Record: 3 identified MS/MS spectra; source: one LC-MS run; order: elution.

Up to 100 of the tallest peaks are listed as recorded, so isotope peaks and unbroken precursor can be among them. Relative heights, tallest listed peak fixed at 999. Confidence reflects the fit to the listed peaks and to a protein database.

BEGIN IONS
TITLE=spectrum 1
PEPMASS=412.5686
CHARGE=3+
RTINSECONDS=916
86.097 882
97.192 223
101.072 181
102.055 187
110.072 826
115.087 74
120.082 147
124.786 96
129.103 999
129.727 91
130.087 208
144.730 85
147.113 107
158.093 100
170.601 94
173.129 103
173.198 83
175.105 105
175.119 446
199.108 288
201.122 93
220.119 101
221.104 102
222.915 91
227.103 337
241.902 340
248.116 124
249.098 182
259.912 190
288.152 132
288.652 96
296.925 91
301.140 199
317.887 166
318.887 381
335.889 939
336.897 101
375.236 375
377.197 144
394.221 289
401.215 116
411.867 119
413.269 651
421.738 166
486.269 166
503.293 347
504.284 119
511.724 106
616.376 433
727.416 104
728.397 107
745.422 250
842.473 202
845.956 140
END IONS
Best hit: KQHPELQSLR
Confidence: very strong, 99%
Next best: none close
Mods: none | Intensity explained: 47% | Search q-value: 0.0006
Labelled peaks: 86.097 is immonium L/I; 101.072 is immonium Q; 102.055 is immonium E; 110.072 is immonium H; 158.093 is y1-NH3; 173.129 is internal SL-CO; 175.119 is y1; 199.108 is internal PE-CO; 201.122 is internal SL; 227.103 is internal PE; 375.236 is y3; 377.197 is b3-NH3; 394.221 is b3; 421.738 is y7 2+; 486.269 is y4-NH3; 503.293 is y4; 616.376 is y5; 727.416 is y6-H2O; 728.397 is y6-NH3; 745.422 is y6; 842.473 is y7

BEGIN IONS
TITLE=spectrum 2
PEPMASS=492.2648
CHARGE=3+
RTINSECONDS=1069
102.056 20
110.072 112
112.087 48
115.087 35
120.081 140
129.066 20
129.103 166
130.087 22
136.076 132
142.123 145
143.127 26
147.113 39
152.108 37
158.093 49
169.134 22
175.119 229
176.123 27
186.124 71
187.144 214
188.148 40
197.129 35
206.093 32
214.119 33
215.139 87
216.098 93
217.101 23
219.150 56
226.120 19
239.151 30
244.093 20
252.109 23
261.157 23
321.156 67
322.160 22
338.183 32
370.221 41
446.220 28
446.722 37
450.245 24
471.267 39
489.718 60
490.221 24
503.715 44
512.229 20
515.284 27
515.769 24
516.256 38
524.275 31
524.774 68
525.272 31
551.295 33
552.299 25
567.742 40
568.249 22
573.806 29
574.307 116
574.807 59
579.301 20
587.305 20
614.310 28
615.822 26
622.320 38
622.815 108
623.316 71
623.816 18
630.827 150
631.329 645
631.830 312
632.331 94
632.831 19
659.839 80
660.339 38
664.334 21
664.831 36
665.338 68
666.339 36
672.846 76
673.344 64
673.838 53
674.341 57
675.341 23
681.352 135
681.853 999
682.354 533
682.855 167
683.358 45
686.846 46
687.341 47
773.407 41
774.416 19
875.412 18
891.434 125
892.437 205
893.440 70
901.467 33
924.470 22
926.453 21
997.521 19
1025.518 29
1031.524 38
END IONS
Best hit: ITNVRPENGGVYR
Confidence: very strong, 99%
Next best: none close
Mods: none | Intensity explained: 23% | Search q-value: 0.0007
Labelled peaks: 102.056 is immonium E; 112.087 is immonium R-NH3; 136.076 is immonium Y; 158.093 is y1-NH3; 175.119 is y1; 176.123 is y1 iso1; 187.144 is a2; 188.148 is a2 iso1; 197.129 is b2-H2O; 214.119 is internal GGV; 215.139 is b2; 321.156 is y2-NH3; 322.160 is y2-NH3 iso1; 338.183 is y2; 370.221 is internal NVR; 446.220 is y8 2+; 471.267 is internal TNVR; 524.275 is y9 2+; 551.295 is y5; 573.806 is y10 2+; 622.320 is y11-NH3 2+; 630.827 is y11 2+; 665.338 is y6; 666.339 is y6 iso1; 681.352 is y12 2+; 891.434 is y8

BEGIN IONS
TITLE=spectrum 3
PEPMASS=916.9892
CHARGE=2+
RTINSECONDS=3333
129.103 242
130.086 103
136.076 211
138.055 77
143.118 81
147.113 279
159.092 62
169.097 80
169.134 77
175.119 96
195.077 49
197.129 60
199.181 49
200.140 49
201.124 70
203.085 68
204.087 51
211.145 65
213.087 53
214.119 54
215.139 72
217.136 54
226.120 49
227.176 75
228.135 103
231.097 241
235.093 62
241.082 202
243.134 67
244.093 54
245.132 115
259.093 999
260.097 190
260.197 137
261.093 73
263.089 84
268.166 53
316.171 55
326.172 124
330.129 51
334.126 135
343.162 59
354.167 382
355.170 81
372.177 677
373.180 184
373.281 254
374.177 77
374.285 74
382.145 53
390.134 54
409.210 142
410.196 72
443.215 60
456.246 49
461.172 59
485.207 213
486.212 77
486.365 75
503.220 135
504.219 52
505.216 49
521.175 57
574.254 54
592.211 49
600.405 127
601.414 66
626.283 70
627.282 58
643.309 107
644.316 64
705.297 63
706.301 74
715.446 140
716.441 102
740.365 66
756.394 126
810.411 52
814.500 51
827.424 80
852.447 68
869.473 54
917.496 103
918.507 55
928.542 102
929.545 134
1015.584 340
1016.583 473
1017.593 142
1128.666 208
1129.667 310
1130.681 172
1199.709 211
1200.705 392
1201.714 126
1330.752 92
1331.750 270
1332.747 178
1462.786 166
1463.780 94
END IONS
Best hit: EEIMMALSNVDNILIK
Confidence: very strong, 99%
Next best: none close
Mods: none | Intensity explained: 58% | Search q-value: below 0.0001
Labelled peaks: 129.103 is y1-H2O; 130.086 is y1-NH3; 147.113 is y1; 199.181 is internal IL-CO; 200.140 is internal NI-CO; 201.124 is internal LS; 203.085 is internal MA; 214.119 is internal NV; 215.139 is internal EI-CO; 217.136 is internal IM-CO; 227.176 is internal IL; 228.135 is internal NI; 231.097 is a2; 235.093 is internal MM-CO; 241.082 is b2-H2O; 243.134 is internal EI; 245.132 is internal IM; 259.093 is b2; 260.097 is b2 iso1; 260.197 is y2; 263.089 is internal MM; 316.171 is internal MAL; 334.126 is internal MMA; 343.162 is internal DNI; 354.167 is b3-H2O; 355.170 is b3-H2O iso1; 372.177 is b3; 373.180 is b3 iso1; 373.281 is y3; 374.177 is internal EIM; 374.285 is y3 iso1; 456.246 is internal DNIL; 485.207 is b4-H2O; 486.212 is b4-H2O iso1; 486.365 is y4; 503.220 is b4; 504.219 is b4 iso1; 505.216 is internal EIMM; 600.405 is y5; 601.414 is y5 iso1; 705.297 is b6; 715.446 is y6; 814.500 is y7; 852.447 is y15 2+; 928.542 is y8; 1015.584 is y9; 1128.666 is y10; 1199.709 is y11; 1330.752 is y12

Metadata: Peptides were generated by digestion with trypsin. MS used: Q Exactive HF.